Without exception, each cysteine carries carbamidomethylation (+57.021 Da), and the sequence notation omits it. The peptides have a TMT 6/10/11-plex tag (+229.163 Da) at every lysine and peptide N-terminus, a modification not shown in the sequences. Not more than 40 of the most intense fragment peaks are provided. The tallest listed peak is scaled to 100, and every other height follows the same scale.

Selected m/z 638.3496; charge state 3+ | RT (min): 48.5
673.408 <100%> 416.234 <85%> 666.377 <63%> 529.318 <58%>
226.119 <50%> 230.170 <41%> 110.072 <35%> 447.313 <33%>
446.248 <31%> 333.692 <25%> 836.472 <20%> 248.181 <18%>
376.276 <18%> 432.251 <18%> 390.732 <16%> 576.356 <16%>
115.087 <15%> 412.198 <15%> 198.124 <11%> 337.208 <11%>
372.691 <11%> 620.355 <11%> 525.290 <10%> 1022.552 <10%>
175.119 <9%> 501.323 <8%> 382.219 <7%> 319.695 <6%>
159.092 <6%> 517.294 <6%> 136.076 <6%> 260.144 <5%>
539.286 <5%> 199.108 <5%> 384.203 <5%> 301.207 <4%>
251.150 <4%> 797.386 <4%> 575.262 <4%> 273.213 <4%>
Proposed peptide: ADIHPQWYPEAK
Est. probability: 0.99
Also possible: nothing close
Error: +1.1 ppm
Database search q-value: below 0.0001
Source protein: Large ribosomal subunit protein bL31 (rpmE, Q31L35)
Location: 4-15
Observed mass: 1912.027 Da
Assignments: 110.07 (imm H), 136.08 (imm Y), 159.09 (imm W), 198.12 (int PQ-CO), 226.12 (int PQ), 230.17 (cleaved tag), 251.15 (int IH), 273.21 (a1), 301.21 (b1), 333.69 (b4 2+), 337.21 (y4 2+), 376.28 (y1), 382.22 (b5 2+), 412.20 (int PQW), 416.23 (b2), 446.25 (b6 2+), 447.31 (y2), 501.32 (a3), 529.32 (b3), 539.29 (b7 2+), 575.26 (int PQWY), 576.36 (y3), 666.38 (b4), 673.41 (y4), 836.47 (y5), 1022.55 (y6)

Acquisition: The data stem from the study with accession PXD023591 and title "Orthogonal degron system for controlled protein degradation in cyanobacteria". The analysed material came from Synechococcus elongatus PCC 7942 = FACHB-805. Conditions of this sample: strain: PCC 7942; method: TMT labelling, nanoLC-MS/MS Q Exactive HF-X, HCD DDA; mixed conditions: uninduced, 2 h induced, 4 h induced degron system (3 replicates each). Protein cleavage by trypsin.